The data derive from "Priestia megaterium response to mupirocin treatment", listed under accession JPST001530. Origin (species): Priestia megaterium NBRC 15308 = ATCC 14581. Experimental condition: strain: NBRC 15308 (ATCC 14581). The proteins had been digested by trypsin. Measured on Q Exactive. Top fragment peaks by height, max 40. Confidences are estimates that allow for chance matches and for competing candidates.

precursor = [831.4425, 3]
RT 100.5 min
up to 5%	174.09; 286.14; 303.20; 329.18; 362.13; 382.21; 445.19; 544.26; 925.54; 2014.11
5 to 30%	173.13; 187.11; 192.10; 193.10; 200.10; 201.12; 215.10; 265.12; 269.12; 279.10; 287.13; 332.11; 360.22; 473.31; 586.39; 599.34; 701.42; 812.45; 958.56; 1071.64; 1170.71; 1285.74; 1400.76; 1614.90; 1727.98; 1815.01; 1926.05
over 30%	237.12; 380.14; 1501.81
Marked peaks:
a2 237.12
b3 380.14
y14 1501.81
b2 265.12
y9 958.56
y10 1071.64
y6 586.39
y15 1614.90
y4 360.22
y12 1285.74
internal DV-28 187.11
y7 701.42
internal YD 279.10
y13 1400.76
y17 1815.01
y8-18 812.45
y11 1170.71
internal DV 215.10
y5 473.31
internal AQ 200.10
internal AQS-18 269.12
internal TDD 332.11
internal SL 201.12
y16 1727.98
y18-17 1926.05
internal AQS 287.13
internal SL-28 173.13
b3-18 362.13
y19 2014.11
y3 303.20
internal LTDD 445.19
internal DVA 286.14
internal QSL 329.18
ID: TYDVAQSLLTDDVLKEDLLGGVK
Est. probability: 99%
Modified residues: none | Monoisotopic mass: 2491.3058 Da | Error: -0.0 ppm | Intensity explained: 93% | Bonds covered: 17 of 22 | Taxon: Priestia megaterium | Observed mass: 2491.306 Da | Residues the ladder does not order: T1-Y2, A5-Q6, K15-E16, G21-K23